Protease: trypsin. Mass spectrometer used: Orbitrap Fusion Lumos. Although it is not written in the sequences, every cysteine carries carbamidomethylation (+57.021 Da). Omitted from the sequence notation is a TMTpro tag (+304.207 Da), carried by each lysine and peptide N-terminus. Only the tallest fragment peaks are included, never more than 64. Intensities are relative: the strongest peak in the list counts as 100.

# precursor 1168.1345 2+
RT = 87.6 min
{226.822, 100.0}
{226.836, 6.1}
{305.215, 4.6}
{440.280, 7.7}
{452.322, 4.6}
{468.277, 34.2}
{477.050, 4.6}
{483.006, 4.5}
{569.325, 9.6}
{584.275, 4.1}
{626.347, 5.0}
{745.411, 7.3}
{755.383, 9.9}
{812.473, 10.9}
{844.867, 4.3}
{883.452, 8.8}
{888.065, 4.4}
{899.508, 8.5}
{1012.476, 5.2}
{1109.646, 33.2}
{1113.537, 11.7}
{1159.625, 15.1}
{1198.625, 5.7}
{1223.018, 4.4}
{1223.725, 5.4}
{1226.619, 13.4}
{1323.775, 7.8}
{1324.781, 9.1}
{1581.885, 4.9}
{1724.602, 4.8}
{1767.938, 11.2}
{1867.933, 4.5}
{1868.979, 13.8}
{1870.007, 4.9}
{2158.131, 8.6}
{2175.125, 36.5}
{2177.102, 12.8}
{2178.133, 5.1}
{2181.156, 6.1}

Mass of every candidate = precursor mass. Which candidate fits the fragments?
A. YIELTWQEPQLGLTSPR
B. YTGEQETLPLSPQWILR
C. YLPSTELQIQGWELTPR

B: YTGEQETLPLSPQWILR. How many b and y ions does each candidate match? 1 for A, 11 for B and 1 for C.

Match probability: 99%
Fragment assignments:
b1: 468.277
y9: 1109.646
p-NH3^2: 1159.625
b8: 1226.619
b7: 1113.537
y6: 812.473
b4: 755.383
b2: 569.325
y11 iso1: 1324.781
b5: 883.452
y7: 899.508
y11: 1323.775
a1: 440.280
a8: 1198.625
b3: 626.347
cleaved tag: 305.215